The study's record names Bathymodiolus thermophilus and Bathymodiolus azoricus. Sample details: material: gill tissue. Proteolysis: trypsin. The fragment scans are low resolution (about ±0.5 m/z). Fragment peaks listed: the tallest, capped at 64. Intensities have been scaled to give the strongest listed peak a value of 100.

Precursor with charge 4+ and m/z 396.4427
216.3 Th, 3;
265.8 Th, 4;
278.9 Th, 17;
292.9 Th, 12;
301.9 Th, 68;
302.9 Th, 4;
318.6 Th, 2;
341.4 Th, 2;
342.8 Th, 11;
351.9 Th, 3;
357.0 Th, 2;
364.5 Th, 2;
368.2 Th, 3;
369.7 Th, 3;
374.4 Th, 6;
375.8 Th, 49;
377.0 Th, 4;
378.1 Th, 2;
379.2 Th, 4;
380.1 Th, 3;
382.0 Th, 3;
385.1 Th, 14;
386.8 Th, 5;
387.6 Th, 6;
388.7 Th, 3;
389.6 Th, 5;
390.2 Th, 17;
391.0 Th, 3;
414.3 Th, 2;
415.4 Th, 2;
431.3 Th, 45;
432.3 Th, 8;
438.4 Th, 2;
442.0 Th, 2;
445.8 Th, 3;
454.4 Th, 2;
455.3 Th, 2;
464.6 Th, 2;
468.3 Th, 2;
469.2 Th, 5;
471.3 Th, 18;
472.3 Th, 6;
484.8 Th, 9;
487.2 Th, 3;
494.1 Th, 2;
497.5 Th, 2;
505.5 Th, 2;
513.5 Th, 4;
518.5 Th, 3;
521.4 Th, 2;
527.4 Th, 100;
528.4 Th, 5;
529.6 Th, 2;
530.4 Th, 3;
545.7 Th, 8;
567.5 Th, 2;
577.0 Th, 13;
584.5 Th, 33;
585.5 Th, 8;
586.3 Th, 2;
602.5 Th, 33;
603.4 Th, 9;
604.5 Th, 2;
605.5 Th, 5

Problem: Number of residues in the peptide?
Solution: 13 residues.

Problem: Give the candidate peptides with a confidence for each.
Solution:
1. MYYHHTGYVGNLK | very strong

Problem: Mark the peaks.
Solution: 375.8: y7 2+ | 385.1: b9 3+ | 431.3: y4 | 432.3: y4 isotope | 484.8: y12 3+ | 527.4: b8 2+ | 530.4: y5 | 577.0: b9 2+